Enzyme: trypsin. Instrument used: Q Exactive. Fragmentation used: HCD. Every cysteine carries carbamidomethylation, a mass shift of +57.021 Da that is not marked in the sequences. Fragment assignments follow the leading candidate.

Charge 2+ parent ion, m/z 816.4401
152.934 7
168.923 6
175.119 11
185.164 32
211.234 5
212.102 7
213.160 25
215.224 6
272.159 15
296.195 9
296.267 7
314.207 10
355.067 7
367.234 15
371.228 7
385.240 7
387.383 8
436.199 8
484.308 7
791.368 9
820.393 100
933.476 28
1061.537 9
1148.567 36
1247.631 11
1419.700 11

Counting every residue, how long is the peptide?
The peptide has 15 residues.

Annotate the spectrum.
175.119 y1 +R, 820.393 y7, 933.476 y8 +L, 1061.537 y9 +Q, 1148.567 y10 +S, 1247.631 y11 +V, 1419.700 y13 +TA, 213.160 b2 +VL, 314.207 b3 +T, 385.240 b4 +A, 484.308 b5 +V, 296.195 b3-H2O, 367.234 b4-H2O, 185.164 a2, 272.159 internal TAV

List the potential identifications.
1. VLTAVSQLPQEAGYR, probability 99%

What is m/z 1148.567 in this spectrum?
m/z 1148.567 = y10; the last 10 residues (SQLPQEAGYR), charge 1+.

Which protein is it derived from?
NADH dehydrogenase [ubiquinone] 1 alpha subcomplex subunit 5 (TRIADDRAFT_56939, B3RWZ5, Trichoplax adhaerens), residues 31 to 45.

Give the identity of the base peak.
The signal at m/z 820.393 is annotated y7: the last 7 residues (PQEAGYR), charge 1+.

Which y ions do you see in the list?
y1, y7, y8, y9, y10, y11 and y13.